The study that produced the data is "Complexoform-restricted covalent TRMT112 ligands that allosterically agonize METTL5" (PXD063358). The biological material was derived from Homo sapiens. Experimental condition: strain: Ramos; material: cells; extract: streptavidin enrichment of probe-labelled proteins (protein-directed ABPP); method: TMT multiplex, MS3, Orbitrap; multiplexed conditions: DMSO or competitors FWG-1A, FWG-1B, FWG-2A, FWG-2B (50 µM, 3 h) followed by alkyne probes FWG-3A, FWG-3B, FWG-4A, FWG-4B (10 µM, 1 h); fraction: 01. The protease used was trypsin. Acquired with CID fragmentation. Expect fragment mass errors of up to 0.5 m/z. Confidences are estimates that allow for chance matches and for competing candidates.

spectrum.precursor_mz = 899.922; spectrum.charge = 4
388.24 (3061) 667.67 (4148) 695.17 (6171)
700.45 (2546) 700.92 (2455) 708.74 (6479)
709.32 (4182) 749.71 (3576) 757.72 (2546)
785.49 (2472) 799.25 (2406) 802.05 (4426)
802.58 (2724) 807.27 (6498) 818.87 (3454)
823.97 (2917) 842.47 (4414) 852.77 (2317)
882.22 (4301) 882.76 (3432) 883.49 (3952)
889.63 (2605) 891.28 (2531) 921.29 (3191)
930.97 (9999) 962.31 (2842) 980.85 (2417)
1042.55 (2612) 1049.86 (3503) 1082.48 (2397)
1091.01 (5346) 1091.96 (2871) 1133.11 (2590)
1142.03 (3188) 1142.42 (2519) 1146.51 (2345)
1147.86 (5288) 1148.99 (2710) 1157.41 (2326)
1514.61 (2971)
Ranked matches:
1. [TMTpro]-EEEDNPK[TMTpro]GEGTEQEPSTTPEADDDGRR [tentative]
Peaks accounted for: y23+++ (930.97), b4 (807.27), y13++ (708.74), b14++ (1091.01), b9++ (818.87), b5 (921.29), y3 (388.24), b12++ (962.31), y18++ (980.85), b14-NH3++ or b14-H2O++ (1082.48)